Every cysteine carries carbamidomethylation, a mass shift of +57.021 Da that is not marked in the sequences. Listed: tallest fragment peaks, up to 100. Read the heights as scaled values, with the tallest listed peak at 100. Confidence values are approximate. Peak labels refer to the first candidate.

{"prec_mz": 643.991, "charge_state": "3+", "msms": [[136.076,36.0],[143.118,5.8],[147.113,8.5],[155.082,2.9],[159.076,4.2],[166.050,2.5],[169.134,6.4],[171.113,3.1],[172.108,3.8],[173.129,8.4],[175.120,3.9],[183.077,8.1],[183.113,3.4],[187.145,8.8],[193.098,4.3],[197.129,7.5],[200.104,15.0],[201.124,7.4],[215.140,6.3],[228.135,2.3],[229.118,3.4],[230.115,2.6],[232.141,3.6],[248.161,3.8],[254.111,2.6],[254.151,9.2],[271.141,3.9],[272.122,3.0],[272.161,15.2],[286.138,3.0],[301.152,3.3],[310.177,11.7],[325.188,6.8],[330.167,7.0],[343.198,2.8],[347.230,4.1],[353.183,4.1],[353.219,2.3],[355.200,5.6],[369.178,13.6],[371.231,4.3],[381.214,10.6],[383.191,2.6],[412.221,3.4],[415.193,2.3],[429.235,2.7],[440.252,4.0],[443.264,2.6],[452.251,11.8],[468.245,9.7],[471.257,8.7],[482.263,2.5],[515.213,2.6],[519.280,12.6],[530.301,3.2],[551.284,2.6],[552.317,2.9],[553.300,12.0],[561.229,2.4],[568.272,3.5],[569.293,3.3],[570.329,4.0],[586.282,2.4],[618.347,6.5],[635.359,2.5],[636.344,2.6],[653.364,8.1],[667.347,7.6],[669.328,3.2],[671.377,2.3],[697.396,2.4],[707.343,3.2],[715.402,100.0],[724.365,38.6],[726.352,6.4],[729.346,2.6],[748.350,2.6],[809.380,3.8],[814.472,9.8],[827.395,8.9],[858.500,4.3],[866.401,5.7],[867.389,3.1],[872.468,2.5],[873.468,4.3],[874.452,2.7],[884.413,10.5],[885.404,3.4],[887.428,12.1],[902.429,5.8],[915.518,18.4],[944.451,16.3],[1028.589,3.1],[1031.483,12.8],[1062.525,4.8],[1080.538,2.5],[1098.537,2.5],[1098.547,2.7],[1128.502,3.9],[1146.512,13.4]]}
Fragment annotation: y1 = 147.113, y2 = 310.177, y3 = 381.214, y4 = 452.251, y5 = 553.300, y6 = 667.347, y7 = 724.365, y8 = 887.428, y9 = 944.451, y10 = 1031.483, y11 = 1146.512, b2 = 200.104, b3 = 301.152, b5 = 471.257, b6 = 570.329, b7 = 671.377, y7-NH3 = 707.343, y11-H2O = 1128.502, b2-NH3 = 183.077, b6-H2O = 552.317, b7-H2O = 653.364, a2 = 172.108, a5 = 443.264, internal-TGL-H2O = 254.151, internal-TGL = 272.161, internal-TLD = 330.167, internal-TGLV = 371.231, internal-VTLD = 429.235, immonium Y = 136.076
Rank 1: AQTGLVTLDSGYGNTAAYK, firm
Calculated monoisotopic mass: 1928.9480 Da; Cleavages seen: 16 of 18; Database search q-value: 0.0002; Protein match: Citrate synthase (gltA2, A0ABY3Z882); Protein positions: 40-58; Species: Streptomyces rimosus; Residues the ladder does not order: A1-Q2, G4-L5

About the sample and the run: This sample is of Streptomyces rimosus subsp. rimosus origin. Recorded for this sample: material: cells. Protease: trypsin. The instrument was Q Exactive HF. These are deconvoluted peaks, so an ion of higher charge, the precursor included, can appear at its 1+ m/z.